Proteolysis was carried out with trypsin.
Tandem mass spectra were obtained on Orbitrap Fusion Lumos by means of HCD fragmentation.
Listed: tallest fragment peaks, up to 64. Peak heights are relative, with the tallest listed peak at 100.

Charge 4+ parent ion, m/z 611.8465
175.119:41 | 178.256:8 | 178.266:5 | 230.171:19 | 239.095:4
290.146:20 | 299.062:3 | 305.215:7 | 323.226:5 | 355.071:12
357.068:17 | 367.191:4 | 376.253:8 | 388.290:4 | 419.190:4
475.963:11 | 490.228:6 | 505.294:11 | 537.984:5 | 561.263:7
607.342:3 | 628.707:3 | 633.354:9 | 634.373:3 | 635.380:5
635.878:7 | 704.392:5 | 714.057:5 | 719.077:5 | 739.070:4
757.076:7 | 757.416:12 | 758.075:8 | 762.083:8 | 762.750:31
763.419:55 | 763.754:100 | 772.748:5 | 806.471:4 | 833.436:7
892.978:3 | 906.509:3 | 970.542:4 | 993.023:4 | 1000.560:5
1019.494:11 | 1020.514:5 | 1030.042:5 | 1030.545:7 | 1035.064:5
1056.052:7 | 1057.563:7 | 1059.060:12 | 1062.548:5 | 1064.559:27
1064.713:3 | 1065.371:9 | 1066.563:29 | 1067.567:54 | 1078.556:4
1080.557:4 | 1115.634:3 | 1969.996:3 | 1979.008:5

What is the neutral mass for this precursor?
The expression (m/z − 1.00728) × 4 evaluates to 2443.357 Da.

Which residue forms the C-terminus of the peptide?
Arginine, i.e. R.

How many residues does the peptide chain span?
The peptide has 14 residues.

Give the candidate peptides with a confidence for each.
[TMTpro]-AEQAEADK[TMTpro]K[TMTpro]AAEDR [secure, 99%]

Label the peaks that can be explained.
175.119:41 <y1+> | 178.256:8 <?> | 178.266:5 <?> | 230.171:19 <?> | 239.095:4 <?>
290.146:20 <y2+> | 299.062:3 <?> | 305.215:7 <tag ion> | 323.226:5 <?> | 355.071:12 <?>
357.068:17 <?> | 367.191:4 <?> | 376.253:8 <b1+> | 388.290:4 <?> | 419.190:4 <y3+>
475.963:11 <y7+++> | 490.228:6 <y4+> | 505.294:11 <b2+> | 537.984:5 <y9+++> | 561.263:7 <y5+>
607.342:3 <precursor-H2O++++> | 628.707:3 <b9+++> | 633.354:9 <b3+> | 634.373:3 <?> | 635.380:5 <?>
635.878:7 <?> | 704.392:5 <b4+> | 714.057:5 <?> | 719.077:5 <b12+++> | 739.070:4 <?>
757.076:7 <?> | 757.416:12 <b13+++> | 758.075:8 <?> | 762.083:8 <?> | 762.750:31 <?>
763.419:55 <?> | 763.754:100 <?> | 772.748:5 <?> | 806.471:4 <y9++> | 833.436:7 <b5+>
892.978:3 <?> | 906.509:3 <y11++> | 970.542:4 <y12++> | 993.023:4 <?> | 1000.560:5 <?>
1019.494:11 <b7+> | 1020.514:5 <?> | 1030.042:5 <?> | 1030.545:7 <?> | 1035.064:5 <y13++>
1056.052:7 <?> | 1057.563:7 <?> | 1059.060:12 <?> | 1062.548:5 <?> | 1064.559:27 <?>
1064.713:3 <?> | 1065.371:9 <?> | 1066.563:29 <?> | 1067.567:54 <?> | 1078.556:4 <?>
1080.557:4 <?> | 1115.634:3 <?> | 1969.996:3 <?> | 1979.008:5 <?>

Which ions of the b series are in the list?
b1, b2, b3, b4, b5, b7, b9, b12 and b13.

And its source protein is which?
Tropomyosin alpha-1 chain (Tpm1, P58771), residues 22 to 35.

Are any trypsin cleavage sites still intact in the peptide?
The sequence shows 2: after K8 and K9.

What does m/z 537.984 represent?
m/z 537.984 is assigned as y9+++, that is, the last 9 residues (ADKKAAEDR), charge 3+.